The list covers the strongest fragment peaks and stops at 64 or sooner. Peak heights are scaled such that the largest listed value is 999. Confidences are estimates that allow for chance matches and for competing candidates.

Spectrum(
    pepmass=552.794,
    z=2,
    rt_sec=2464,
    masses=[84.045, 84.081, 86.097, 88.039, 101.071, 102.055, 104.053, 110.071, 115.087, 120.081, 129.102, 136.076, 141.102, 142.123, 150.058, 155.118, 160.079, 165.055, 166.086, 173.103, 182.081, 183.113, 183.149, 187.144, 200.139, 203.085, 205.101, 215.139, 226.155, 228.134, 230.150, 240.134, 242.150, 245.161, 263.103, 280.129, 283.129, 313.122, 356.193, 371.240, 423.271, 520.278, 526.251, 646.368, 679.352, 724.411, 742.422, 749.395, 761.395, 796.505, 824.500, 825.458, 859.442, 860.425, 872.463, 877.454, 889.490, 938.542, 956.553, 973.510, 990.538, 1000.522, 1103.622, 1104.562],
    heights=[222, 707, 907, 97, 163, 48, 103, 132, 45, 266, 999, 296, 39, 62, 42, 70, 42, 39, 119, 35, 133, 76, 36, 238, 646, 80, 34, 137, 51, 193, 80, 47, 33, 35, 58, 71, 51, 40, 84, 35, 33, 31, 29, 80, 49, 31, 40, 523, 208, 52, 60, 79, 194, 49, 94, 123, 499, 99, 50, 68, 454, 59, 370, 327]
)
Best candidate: NIQPNRVTY (prob. 0.99)
Formula: C48H77N15O15
Monoisotopic mass: 1103.5724 Da
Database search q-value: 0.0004
Organism: Homo sapiens
Ion assignments: y_1 182.08; y_2 283.13; y_6 749.40; y_7 877.45; y_8 990.54; b_2 228.13; b_3 356.19; y_7-H2O 859.44; y_7-NH3 860.43; y_8-NH3 973.51; a_2 200.14; Q-NH3 immonium 84.05; L/I immonium 86.10; Q immonium 101.07; Y immonium 136.08
Probable second peptide in the scan: ITKDRPINF, 2+, precursor 552.31. Ions: y_1 166.09; b_2 215.14; y_2 280.13; y_5 646.37; y_6 761.40; b_7 824.50; y_7 889.49; b_8 938.54

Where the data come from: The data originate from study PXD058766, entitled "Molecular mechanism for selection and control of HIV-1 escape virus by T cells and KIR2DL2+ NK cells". The study's record names Homo sapiens and Human immunodeficiency virus 1. Recorded for this sample: strain: CD4.221-C*12:02; material: B lymphoblastoid cells; treatment: HIV-1 NL4-3 PolV472A infection; genotype: virus Pol V472A mutant; time: 3 days post infection; extract: HLA class I peptides (W6/32 immunoprecipitation); fraction: even fraction pool. The peptides were measured without protease digestion. Which instrument? Q Exactive HF.